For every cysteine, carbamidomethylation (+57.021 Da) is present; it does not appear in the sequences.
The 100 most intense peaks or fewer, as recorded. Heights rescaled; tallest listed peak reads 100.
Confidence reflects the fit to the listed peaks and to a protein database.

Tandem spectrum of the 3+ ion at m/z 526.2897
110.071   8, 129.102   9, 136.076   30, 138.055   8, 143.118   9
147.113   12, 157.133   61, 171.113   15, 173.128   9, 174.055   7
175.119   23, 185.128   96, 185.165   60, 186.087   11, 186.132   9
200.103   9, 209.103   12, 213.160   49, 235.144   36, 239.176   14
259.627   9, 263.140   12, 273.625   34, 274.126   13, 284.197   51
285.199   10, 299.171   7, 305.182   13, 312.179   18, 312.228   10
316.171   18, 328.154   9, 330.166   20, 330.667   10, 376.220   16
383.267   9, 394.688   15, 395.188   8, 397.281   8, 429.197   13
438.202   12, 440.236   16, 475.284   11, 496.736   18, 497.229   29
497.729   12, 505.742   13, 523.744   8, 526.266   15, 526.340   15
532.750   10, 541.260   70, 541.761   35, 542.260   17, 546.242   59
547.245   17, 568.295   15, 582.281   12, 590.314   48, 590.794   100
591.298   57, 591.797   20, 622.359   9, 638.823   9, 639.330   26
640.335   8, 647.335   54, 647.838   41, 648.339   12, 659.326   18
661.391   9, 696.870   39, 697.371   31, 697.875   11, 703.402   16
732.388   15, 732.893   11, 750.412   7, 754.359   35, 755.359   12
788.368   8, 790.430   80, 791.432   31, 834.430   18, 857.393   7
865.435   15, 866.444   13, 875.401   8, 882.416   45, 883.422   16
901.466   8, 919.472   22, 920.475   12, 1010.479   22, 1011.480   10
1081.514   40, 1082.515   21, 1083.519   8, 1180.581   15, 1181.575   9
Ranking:
1) LAVIVAQQDAQQHR (confidence 99%)
Modified residues: none | Calculated monoisotopic mass: 1575.8481 Da | Error: -0.5 ppm | Share of listed intensity explained: 63% | Bond coverage: 13 of 13 | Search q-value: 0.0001 | Source protein: Flotillin family inner membrane protein sll1021 (sll1021, P72929) | Taxon: Synechocystis sp. | Residues the ladder does not order: none
Peak labels:
* 175.119 = y1 +R
* 312.179 = y2 +H
* 440.236 = y3 +Q
* 568.295 = y4 +Q
* 639.330 = y5 +A
* 754.359 = y6 +D
* 882.416 = y7 +Q
* 1010.479 = y8 +Q
* 505.742 = y8++
* 1081.514 = y9 +A
* 541.260 = y9++
* 1180.581 = y10 +V
* 590.794 = y10++
* 647.335 = y11++ +I
* 696.870 = y12++ +V
* 732.388 = y13++ +A
* 185.128 = b2 +LA
* 284.197 = b3 +V
* 397.281 = b4 +I
* 496.736 = y8-H2O++
* 497.229 = y8-NH3++
* 532.750 = y9-NH3++
* 582.281 = y10-NH3++
* 638.823 = y11-NH3++
* 157.133 = a2
* 143.118 = int. AV-CO
* 171.113 = int. AV
* 185.165 = int. VI-CO
* 200.103 = int. AQ
* 213.160 = int. VI
* 299.171 = int. VAQ
* 312.228 = int. VIV
* 383.267 = int. AVIV
* 110.071 = H immonium
* 186.132 = b2 iso1
* 285.199 = b3 iso1
* 497.729 = y8-NH3++ iso1
* 541.761 = y9++ iso1
* 542.260 = y9++ iso2
* 591.298 = y10++ iso1
* 591.797 = y10++ iso2
* 640.335 = y5 iso1
* 647.838 = y11++ iso1
* 648.339 = y11++ iso2
* 697.371 = y12++ iso1
* 697.875 = y12++ iso2
* 732.893 = y13++ iso1
* 755.359 = y6 iso1
* 883.422 = y7 iso1
* 1011.480 = y8 iso1
* 1082.515 = y9 iso1
* 1083.519 = y9 iso2
* 1181.575 = y10 iso1

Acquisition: Source organism: Synechocystis sp. PCC 6803 substr. GT-S. Phycobilisome core was cross-linked with BS3-H12/D12 (10-, 50- or 100-fold excess), quenched with Tris, desalted and acetone precipitated. It was reduced with TCEP, alkylated with iodoacetamide and digested with Lys-C and trypsin, then analysed by LC-MS/MS on a Q Exactive HF. Recorded for this sample: treatment: BS3 chemical cross-linking. Enzyme: trypsin. Measurements were performed with Q Exactive HF as the instrument.